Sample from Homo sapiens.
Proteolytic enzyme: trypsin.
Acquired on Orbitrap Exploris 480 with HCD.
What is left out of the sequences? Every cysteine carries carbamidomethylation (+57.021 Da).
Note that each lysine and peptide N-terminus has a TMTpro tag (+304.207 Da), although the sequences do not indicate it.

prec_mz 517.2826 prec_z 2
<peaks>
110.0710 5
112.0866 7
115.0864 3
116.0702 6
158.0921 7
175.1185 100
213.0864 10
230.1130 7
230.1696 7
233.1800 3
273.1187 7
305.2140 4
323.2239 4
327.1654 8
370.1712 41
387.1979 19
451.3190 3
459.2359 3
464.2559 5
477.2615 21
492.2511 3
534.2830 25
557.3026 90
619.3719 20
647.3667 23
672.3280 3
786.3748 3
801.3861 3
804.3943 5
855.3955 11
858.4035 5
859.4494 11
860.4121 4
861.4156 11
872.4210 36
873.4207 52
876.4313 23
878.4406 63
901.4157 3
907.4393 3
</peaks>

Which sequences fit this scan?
{"GDGIPDR": "very likely, 95%"}

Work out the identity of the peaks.
175.1185 y1
387.1979 y3
557.3026 y5
672.3280 y6
477.2615 b2
534.2830 b3
647.3667 b4
859.4494 b6
158.0921 y1-NH3
273.1187 y2-NH3
370.1712 y3-NH3
619.3719 a4
213.0864 int PD
112.0866 immonium R-NH3
305.2140 whole tag

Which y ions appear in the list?
y1, y3, y5 and y6.

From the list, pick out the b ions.
b2, b3, b4 and b6.

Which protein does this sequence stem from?
Immunoglobulin lambda variable 4-3 (IGLV4-3, A0A075B6K6), residues 78 to 84; number of other genes with the same peptide: 2.